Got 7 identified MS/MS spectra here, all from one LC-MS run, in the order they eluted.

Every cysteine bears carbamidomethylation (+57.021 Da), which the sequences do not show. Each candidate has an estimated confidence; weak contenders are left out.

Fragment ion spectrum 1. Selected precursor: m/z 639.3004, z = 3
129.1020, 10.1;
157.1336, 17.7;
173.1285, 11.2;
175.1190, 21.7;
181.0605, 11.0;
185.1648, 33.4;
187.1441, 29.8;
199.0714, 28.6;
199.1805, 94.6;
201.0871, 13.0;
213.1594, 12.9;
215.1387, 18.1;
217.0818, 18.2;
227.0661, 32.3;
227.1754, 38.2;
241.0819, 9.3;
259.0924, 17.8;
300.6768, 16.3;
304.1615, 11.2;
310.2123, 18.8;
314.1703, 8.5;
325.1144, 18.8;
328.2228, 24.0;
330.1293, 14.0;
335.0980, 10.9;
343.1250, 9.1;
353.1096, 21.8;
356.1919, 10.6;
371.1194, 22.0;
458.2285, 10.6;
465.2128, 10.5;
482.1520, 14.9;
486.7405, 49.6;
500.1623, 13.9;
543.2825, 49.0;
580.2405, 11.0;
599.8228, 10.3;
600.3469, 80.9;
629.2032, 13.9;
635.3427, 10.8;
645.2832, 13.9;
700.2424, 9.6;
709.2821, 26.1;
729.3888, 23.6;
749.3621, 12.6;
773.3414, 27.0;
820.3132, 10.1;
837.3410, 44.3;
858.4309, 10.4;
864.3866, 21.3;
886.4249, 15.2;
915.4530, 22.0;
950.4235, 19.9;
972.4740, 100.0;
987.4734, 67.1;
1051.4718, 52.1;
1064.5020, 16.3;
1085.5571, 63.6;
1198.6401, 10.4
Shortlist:
#1 EDGSEEAILGGEEPAKER: 0.99
Explained peaks: y9 (972.4740), int(IL-28) (199.1805), y5 (600.3469), y10 (1085.5571), y9^2+ (486.7405), y10^2+ (543.2825), int(IL) (227.1754), b2-18 (227.0661), y6 (729.3888), b4-18 (371.1194), y8 (915.4530), y1 (175.1190), a2 (217.0818), int(EE) (259.0924), y5^2+ (300.6768), int(EEA) (330.1293), b5-18 (500.1623), b6-18 (629.2032), int(EA) (201.0871), y2 (304.1615), y12^2+ (635.3427), y8^2+ (458.2285), y6-18^2+ (356.1919), y11 (1198.6401), y7 (858.4309), y11^2+ (599.8228), b7-18 (700.2424), int(EE-18) (241.0819), int(EAI) (314.1703)

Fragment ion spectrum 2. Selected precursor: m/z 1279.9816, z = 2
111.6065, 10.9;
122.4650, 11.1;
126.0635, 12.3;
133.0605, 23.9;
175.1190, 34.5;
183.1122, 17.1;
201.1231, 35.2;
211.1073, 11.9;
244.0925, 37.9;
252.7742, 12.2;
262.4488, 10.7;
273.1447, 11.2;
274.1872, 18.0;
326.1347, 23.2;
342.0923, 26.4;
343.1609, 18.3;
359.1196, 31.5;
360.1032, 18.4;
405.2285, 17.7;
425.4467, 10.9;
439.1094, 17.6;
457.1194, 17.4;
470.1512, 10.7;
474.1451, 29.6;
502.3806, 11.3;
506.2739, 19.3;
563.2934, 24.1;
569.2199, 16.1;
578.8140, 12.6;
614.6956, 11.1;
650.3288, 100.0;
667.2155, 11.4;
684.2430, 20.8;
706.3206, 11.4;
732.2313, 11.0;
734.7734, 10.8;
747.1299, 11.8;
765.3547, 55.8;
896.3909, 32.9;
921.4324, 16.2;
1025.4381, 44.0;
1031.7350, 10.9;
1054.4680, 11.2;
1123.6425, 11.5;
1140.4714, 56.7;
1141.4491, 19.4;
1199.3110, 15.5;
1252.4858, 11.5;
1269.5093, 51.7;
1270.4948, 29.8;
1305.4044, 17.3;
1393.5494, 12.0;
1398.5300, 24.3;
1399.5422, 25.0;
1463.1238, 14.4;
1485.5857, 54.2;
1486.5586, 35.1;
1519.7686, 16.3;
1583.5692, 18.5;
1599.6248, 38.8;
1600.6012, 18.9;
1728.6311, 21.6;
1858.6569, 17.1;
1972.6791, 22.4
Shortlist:
#1 EVDQDDEENSEEDEMDSGTMVR: 0.99
Explained peaks: y6 (650.3288), y10 (1140.4714), y7 (765.3547), y13 (1485.5857), y11 (1269.5093), y9 (1025.4381), y14 (1599.6248), int(DQ) (244.0925), a2 (201.1231), y1 (175.1190), y8 (896.3909), int(DQD) (359.1196), int(DQDD) (474.1451), int(DDE-18) (342.0923), y5 (563.2934), b3-18 (326.1347), b6-18 (684.2430), y4 (506.2739), int(DDE) (360.1032), int(VDQ) (343.1609), y2 (274.1872), y3 (405.2285), b5-18 (569.2199), b2-18 (211.1073), y11-17 (1252.4858), y13-17^2+ (734.7734)

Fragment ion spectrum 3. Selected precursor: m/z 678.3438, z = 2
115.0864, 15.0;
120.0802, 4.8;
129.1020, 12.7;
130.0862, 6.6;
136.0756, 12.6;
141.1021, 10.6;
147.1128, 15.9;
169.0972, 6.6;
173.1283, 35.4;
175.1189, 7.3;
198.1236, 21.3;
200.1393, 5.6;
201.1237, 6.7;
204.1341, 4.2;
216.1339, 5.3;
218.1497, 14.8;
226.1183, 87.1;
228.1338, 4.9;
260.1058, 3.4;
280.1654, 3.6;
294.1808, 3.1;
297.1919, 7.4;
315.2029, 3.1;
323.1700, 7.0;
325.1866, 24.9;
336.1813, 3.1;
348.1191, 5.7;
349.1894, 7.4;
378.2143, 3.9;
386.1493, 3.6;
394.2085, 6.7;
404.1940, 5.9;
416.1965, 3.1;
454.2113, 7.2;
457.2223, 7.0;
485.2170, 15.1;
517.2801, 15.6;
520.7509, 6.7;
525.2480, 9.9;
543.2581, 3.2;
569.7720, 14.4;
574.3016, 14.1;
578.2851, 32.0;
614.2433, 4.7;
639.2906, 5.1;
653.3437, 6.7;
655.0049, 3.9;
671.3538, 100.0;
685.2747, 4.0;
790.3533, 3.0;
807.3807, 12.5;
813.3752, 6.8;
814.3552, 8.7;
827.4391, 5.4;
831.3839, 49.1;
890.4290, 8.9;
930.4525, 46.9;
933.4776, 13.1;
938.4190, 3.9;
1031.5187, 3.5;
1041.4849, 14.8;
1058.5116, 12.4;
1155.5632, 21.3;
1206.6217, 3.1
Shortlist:
#1 SLPQVCPGPAMAK: 0.99
Explained peaks: y7 (671.3538), int(PQ) (226.1183), y8 (831.3839), y9 (930.4525), a2 (173.1283), y11^2+ (578.2851), int(PQV) (325.1866), int(PQ-28) (198.1236), y11 (1155.5632), y1 (147.1128), y5 (517.2801), int(PQVC) (485.2170), y2 (218.1497), y10-17 (1041.4849), y11-17^2+ (569.7720), y6 (574.3016), y1-18 (129.1020), y10 (1058.5116), int(PA-28) (141.1021), int(PGPAMA) (525.2480), y8-17 (814.3552), y3 (349.1894), int(PGPAM) (454.2113), int(PGPA) (323.1700), b2 (201.1237), y1-17 (130.0862), int(PA) (169.0972), y2-18 (200.1393), int(PQVCPG) (639.2906), int(QV) (228.1338), b3-18 (280.1654), int(VC) (260.1058), y7^2+ (336.1813), y8^2+ (416.1965)

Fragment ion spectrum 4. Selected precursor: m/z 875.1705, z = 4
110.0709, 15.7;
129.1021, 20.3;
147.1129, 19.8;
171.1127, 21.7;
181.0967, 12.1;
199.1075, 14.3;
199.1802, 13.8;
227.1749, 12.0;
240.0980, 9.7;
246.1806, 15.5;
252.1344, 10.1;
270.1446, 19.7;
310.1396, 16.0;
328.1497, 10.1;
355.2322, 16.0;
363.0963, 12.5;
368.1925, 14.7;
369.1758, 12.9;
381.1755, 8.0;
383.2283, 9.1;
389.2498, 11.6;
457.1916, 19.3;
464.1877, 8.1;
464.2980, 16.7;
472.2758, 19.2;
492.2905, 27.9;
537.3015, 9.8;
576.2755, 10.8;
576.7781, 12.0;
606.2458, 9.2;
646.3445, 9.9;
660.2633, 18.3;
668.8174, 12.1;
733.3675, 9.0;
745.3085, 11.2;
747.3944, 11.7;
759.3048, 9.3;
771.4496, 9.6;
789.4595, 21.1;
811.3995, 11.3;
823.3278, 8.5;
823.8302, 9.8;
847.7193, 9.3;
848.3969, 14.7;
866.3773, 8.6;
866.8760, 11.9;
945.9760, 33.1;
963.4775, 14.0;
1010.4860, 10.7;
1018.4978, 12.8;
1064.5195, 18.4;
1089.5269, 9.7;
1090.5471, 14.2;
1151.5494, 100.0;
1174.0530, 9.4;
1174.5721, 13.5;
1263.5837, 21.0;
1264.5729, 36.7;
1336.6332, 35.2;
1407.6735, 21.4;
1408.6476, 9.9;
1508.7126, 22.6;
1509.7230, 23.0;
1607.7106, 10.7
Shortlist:
#1 LLQHPSICSDPTEEPTALTAGQSTSETQEGGKK: 0.99
Explained peaks: b10 (1151.5494), y13 (1336.6332), y19^2+ (945.9760), b4 (492.2905), y15 isotope (1509.7230), y15 (1508.7126), int(PT-28) (171.1127), y14 (1407.6735), b7 (789.4595), y1-18 (129.1021), y1 (147.1129), int(PTA) (270.1446), int(PTEE) (457.1916), y10 (1064.5195), int(PSICSD) (660.2633), a4 (464.2980), b3 (355.2322), int(PTE-18) (310.1396), Imm-H (110.0709), int(PT) (199.1075), y9 (963.4775), a2 (199.1802), b9-18 (1018.4978), int(CSD) (363.0963), y13^2+ (668.8174), int(PT-18) (181.0967), b2 (227.1749), b10^2+ isotope (576.7781), y7 (747.3944), y4 (389.2498), y16^2+ (811.3995), b10^2+ (576.2755), b14 (1607.7106), y20^2+ (1010.4860), int(PTE) (328.1497), int(PTA-18) (252.1344), y6 (646.3445), b7-18 (771.4496), b22^2+ (1174.0530), int(PTAL) (383.2283)

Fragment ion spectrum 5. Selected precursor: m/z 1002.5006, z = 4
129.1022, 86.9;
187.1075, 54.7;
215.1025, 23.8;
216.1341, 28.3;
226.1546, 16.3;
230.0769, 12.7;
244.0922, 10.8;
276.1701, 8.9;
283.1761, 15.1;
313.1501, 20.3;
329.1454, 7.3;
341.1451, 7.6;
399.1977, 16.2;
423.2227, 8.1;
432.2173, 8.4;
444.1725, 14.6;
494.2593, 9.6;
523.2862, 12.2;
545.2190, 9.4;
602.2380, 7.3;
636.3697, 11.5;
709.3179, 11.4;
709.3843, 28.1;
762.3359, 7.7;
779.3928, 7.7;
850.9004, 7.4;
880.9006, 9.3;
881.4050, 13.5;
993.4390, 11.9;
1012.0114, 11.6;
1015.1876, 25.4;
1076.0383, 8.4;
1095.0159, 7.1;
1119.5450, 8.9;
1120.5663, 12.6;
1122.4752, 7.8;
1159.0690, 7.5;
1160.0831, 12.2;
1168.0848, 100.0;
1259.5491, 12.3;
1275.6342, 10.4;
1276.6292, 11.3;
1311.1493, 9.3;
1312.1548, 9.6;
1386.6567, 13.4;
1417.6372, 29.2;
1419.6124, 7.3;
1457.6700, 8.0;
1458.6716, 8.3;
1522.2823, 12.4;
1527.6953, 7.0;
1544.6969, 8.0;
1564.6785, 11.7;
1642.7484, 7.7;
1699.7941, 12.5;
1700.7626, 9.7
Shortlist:
#1 DVNDTGSFKPPEVASKPSGAPIIGPKPTSQNQFSEHDK: 0.90
Explained peaks: y22^2+ (1168.0848), y1-18 (129.1022), a2 (187.1075), y12 (1417.6372), int(SK) (216.1341), y29^3+ (1015.1876), b2 (215.1025), int(PSGA) (313.1501), int(KP) (226.1546), y3 (399.1977), int(GPK) (283.1761), b4 (444.1725), b13 (1386.6567), int(ND) (230.0769), y15 (1699.7941), y29^2+ (1522.2823), int(PSGAPI) (523.2862), y18^2+ (1012.0114), y12^2+ (709.3179), y24^2+ (1275.6342), int(PPEVA) (494.2593), b5 (545.2190), y25^2+ (1311.1493), int(FK) (276.1701), y21^2+ (1119.5450), y20^2+ (1076.0383), b14 isotope (1458.6716), int(PPEV) (423.2227), b15 (1544.6969), b14 (1457.6700), y6 (762.3359), y22-18^2+ (1159.0690), b3 (329.1454), b6 (602.2380), b15-17 (1527.6953)

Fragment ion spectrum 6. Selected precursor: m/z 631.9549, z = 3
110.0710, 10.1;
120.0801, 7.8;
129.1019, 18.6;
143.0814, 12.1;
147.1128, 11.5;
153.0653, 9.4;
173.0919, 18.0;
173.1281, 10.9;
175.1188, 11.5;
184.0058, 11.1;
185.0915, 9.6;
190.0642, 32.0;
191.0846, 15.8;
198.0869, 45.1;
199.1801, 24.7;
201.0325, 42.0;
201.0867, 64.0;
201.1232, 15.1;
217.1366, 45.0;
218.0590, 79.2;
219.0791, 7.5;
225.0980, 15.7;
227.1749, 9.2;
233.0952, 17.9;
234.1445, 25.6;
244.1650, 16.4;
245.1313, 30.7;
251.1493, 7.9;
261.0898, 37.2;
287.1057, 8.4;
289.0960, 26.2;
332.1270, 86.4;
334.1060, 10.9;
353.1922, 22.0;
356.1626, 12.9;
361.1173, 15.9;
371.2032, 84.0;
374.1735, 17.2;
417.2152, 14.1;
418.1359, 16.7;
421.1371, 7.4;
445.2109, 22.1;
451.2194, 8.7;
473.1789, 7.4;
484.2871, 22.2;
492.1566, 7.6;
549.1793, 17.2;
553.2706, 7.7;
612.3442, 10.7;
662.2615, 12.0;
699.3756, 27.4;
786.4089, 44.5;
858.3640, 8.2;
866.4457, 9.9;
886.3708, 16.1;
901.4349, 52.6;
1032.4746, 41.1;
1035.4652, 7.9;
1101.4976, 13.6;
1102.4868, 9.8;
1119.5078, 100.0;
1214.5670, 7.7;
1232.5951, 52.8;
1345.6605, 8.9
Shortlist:
#1 GCAEMIISMDSSQIHSK: 0.99
Explained peaks: y10 (1119.5078), int(AEM) (332.1270), y3 (371.2032), b2 (218.0590), int(AE) (201.0867), y11 (1232.5951), y8 (901.4349), int(MI-28) (217.1366), y7 (786.4089), y9 (1032.4746), int(EM) (261.0898), a2 (190.0642), int(MI) (245.1313), y6 (699.3756), b3 (289.0960), y2 (234.1445), int(II-28) (199.1801), y4 (484.2871), int(AEMI) (445.2109), y3-18 (353.1922), y1-18 (129.1019), int(AE-28) (173.0919), int(EM-28) (233.0952), int(EMI) (374.1735), b5 (549.1793), b4 (418.1359), int(CAE) (361.1173), int(SM-28) (191.0846), int(HS) (225.0980), int(IS) (201.1232), y10-18 (1101.4976), int(EMI-18) (356.1626), b6 (662.2615), y1 (147.1128), int(IS-28) (173.1281), int(SMD) (334.1060), y5 (612.3442), Imm-H (110.0710), y10-17 (1102.4868), int(II) (227.1749), y8^2+ (451.2194), int(IH) (251.1493), int(CAEM) (492.1566), int(SM) (219.0791), int(SMDS) (421.1371)

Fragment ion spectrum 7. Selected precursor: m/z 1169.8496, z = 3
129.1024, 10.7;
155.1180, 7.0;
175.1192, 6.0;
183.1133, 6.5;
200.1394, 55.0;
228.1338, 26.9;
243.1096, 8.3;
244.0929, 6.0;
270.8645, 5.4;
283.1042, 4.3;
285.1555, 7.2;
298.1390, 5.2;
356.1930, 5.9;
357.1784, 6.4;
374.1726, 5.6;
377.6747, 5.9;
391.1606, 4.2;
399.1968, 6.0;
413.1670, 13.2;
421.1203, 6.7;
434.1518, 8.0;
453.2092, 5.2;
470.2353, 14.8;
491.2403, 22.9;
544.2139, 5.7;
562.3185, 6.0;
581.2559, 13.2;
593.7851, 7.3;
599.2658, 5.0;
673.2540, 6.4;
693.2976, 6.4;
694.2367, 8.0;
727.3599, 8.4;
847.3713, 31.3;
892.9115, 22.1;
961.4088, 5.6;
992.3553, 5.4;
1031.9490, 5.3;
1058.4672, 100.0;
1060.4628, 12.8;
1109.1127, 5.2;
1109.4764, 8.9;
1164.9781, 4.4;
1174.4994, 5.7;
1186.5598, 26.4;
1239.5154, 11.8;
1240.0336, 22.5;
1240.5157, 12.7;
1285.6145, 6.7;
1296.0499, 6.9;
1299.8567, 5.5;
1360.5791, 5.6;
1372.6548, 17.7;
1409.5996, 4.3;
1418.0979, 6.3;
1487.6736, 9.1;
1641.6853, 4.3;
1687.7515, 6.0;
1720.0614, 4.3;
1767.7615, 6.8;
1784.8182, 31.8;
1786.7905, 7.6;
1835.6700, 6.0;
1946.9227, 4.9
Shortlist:
#1 NIGNAGFNEIMECCLPAEDSVKPNPGSDMNAR: 0.99
Explained peaks: y10 (1058.4672), a2 (200.1394), y17 (1784.8182), y8 (847.3713), b2 (228.1338), y11 (1186.5598), y4 (491.2403), y17^2+ (892.9115), y13 (1372.6548), b5 (470.2353), int(PAED) (413.1670), y22^2+ (1239.5154), y14 (1487.6736), y20^2+ (1109.4764), int(GNA) (243.1096), int(CCL) (434.1518), y11^2+ (593.7851), b3 (285.1555), y23^2+ (1296.0499), y17-17 (1767.7615), y12 (1285.6145), int(MEC) (421.1203), y6 (693.2976), int(NEI) (357.1784), int(NE) (244.0929), b4 (399.1968), y16 (1687.7515), y1 (175.1192), int(IGNA) (356.1930), int(EIM) (374.1726), y24^2+ (1360.5791), y9 (961.4088), int(PAE) (298.1390), b5-17 (453.2092), int(PAEDSV) (599.2658), int(FNE) (391.1606)

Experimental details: Sample: Homo sapiens. Sample conditions: clinical group: histologically normal; time: adult; material: testis; extract: basic reversed-phase peptide fractionation; method: basic reversed-phase fractionation, LTQ Orbitrap Elite; fraction: 09. Enzyme used for proteolysis: trypsin. Acquired with HCD fragmentation.